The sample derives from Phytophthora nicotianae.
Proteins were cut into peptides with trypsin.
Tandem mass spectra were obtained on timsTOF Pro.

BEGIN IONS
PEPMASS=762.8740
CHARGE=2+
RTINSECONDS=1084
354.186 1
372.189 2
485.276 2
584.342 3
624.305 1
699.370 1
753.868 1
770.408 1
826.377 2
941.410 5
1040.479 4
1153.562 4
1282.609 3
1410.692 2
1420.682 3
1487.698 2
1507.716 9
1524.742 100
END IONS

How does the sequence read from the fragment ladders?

Precursor at m/z 762.8740 and 2+, hence neutral mass 1523.733 Da.

From the C-terminus, the y series, with water plus one proton (19.018) as its origin:
y 624.305: +605.287 = a gap that this step does not resolve
y 826.377: +202.072 = perhaps A + M, or D + S (order unknown)
y 941.410: +115.033 = D
y 1040.479: +99.069 = V
y 1153.562: +113.083 = L/I
y 1282.609: +129.047 = E
y 1410.692: +128.083 = K
Beyond the last y ion, up to the whole peptide (MH+): 114.05 = N

b ladder, read from the N-terminal end, beginning with a proton (1.007):
b 372.189: +371.182 = a gap that this step does not resolve
b 485.276: +113.087 = L/I
b 584.342: +99.066 = V
b 699.370: +115.028 = D
b 770.408: +71.038 = A

b 770.408 plus y 624.305 differs from the neutral mass plus two protons by 131.04 = M

These singly charged ions give only part of the sequence: NKELVDAM[605.287]. L = Leu or Ile.

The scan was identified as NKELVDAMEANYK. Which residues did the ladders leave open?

605.287 Da is EANYK, whose residues add up to 605.281.
Calculated mass 1523.729 Da; observed 1523.733 Da.

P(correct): 99%
Matched peaks: p at 1524.742; y8 at 941.410; y10 at 1153.562; y9 at 1040.479; y11 at 1282.609; b5 at 584.342; y7 at 826.377; y12 at 1410.692; b4 at 485.276; b3 at 372.189; b7 at 770.408; b6 at 699.370; p-H2O 2+ at 753.868; y5 at 624.305